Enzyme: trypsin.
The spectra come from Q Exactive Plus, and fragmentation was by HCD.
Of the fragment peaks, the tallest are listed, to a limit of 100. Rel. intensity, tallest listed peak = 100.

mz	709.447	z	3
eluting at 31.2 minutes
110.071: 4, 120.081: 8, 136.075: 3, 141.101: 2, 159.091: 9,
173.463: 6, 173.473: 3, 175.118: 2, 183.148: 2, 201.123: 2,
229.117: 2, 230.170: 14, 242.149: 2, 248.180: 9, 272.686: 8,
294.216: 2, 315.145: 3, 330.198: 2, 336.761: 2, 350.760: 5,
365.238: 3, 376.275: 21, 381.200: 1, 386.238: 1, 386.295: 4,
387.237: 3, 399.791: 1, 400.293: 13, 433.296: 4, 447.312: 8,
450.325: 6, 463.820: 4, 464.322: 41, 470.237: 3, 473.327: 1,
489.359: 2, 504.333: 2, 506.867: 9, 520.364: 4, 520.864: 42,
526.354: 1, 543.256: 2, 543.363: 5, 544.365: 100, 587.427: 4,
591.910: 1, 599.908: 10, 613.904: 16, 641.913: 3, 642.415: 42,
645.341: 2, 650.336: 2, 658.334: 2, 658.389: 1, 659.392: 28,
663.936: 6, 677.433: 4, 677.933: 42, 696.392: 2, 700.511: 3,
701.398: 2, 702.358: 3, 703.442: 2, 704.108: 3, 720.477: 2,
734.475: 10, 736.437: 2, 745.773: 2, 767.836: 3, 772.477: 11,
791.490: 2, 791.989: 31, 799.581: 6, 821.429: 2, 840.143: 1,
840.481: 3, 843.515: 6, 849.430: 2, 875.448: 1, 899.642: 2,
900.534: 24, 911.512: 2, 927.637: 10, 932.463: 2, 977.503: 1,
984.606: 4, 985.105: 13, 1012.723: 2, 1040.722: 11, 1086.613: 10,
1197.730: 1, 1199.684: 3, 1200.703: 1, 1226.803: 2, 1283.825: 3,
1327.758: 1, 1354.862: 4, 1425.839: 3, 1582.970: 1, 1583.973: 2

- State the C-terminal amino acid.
  K, lysine.

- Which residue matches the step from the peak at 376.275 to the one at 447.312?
  Difference 71.037, in line with alanine (A) (residue mass 71.037).

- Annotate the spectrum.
  376.275 = y1+ +K[+229.1629]; 447.312 = y2+ +A; 544.365 = y3+ +P; 272.686 = y3++; 659.392 = y4+ +D; 330.198 = y4++; 772.477 = y5+ +I; 843.515 = y6+ +A; 900.534 = y7+ +G; 1086.613 = y8+ +W; 1327.758 = y10+ +QL; 587.427 = b1+ +[+229.1629]-K[+229.1629]; 294.216 = b1++; 700.511 = b2+ +L; 350.760 = b2++; 799.581 = b3+ +V; 400.293 = b3++; 927.637 = b4+ +Q; 464.322 = b4++; 1040.722 = b5+ +L; 520.864 = b5++; 1226.803 = b6+ +W; 613.904 = b6++; 1283.825 = b7+ +G; 642.415 = b7++; 1354.862 = b8+ +A; 677.933 = b8++; 734.475 = b9++ +I; 1582.970 = b10+ +D; 791.989 = b10++; 526.354 = y3-H2O+; 899.642 = a4+; 1012.723 = a5+; 703.442 = parent-H2O+++; 201.123 = internal ID-CO; 229.117 = internal ID; 242.149 = internal QL; 315.145 = internal WGA; 159.091 = immonium W; 230.170 = whole tag; 1583.973 = b10+ iso1

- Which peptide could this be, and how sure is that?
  {"[+229.1629]-K[+229.1629]LVQLWGAIDPAK[+229.1629]": 0.99}

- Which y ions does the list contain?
  y1, y2, y3, y4, y5, y6, y7, y8 and y10.

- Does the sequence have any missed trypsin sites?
  The number of missed sites is 1: after K1.